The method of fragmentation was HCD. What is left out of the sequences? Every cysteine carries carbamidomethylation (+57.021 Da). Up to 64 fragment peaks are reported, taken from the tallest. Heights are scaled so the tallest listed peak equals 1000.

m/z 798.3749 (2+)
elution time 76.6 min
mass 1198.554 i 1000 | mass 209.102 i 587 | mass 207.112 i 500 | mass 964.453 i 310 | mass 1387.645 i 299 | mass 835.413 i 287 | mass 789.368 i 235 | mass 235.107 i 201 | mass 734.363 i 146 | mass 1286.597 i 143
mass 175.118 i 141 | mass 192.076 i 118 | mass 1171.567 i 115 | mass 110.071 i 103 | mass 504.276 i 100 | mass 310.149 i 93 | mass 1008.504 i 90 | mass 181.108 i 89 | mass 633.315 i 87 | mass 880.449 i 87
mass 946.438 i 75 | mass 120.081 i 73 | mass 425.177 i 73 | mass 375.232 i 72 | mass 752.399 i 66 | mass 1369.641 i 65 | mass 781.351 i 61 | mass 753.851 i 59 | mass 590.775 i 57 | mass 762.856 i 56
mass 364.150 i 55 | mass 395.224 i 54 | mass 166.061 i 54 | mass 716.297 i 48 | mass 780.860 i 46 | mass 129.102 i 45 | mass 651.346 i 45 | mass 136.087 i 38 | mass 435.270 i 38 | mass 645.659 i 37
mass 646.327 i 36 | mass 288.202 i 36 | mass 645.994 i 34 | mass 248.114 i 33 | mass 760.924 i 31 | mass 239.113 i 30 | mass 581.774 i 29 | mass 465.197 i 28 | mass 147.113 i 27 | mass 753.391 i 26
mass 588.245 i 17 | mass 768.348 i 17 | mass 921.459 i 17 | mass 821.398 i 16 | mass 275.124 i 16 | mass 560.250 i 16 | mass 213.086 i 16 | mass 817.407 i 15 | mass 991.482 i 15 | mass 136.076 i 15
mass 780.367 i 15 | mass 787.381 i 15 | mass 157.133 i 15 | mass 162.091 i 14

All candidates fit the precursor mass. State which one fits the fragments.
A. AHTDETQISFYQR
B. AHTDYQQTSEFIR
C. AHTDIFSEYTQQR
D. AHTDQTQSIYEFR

The answer is B, AHTDYQQTSEFIR. Counting the matched b and y ions gives 8 for A, 16 for B, 8 for C and 8 for D.

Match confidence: 99%
Annotated peaks:
mz,ion
175.118,y(1) +R
288.202,y(2) +I
435.270,y(3) +F
651.346,y(5) +SE
752.399,y(6) +T
880.449,y(7) +Q
1008.504,y(8) +Q
1171.567,y(9) +Y
1286.597,y(10) +D
1387.645,y(11) +T
762.856,y(12) 2+ +H
209.102,b(2) +AH
310.149,b(3) +T
425.177,b(4) +D
588.245,b(5) +Y
716.297,b(6) +Q
991.482,y(8)-NH3
1369.641,y(11)-H2O
753.851,y(12)-H2O 2+
181.108,a(2)
789.368,precursor-H2O 2+
239.113,internal HT
364.150,internal SEF
465.197,internal TSEF
110.071,imm(H)
120.081,imm(F)
136.076,imm(Y)